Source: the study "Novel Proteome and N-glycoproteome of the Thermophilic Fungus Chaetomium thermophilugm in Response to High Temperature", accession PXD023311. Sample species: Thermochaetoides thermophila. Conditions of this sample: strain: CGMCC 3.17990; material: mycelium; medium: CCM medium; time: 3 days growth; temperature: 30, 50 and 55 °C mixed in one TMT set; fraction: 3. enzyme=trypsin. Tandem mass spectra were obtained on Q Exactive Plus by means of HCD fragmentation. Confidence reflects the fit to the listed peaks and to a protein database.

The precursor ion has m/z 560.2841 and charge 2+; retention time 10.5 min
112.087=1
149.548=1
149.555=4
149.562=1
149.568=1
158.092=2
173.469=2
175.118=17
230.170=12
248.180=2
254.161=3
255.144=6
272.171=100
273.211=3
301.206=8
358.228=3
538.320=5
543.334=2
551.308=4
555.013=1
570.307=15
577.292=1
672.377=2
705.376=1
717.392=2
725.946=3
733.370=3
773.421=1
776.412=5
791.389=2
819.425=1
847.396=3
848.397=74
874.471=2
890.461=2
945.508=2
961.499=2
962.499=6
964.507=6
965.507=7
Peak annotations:
175.118	y1
272.171	y2
301.206	b1
848.397	b6
158.092	y1-NH3
254.161	y2-H2O
255.144	y2-NH3
273.211	a1
112.087	imm. R-NH3
230.170	tag ion
Possible sequences: {"[TMT6plex]-AM[Oxidation]EEAAPR": 0.85}
Modified residues: a TMT 6/10/11-plex tag on the N-terminus and oxidation on M2
Calculated monoisotopic mass: 1118.5593 Da
Mass error: -5.0 ppm
Cleavages seen: 3 of 7
Protein match: Uncharacterized protein (CTHT_0059890, G0SEW0)
Taxon: Chaetomium thermophilum
Precursor neutral mass: 1118.554 Da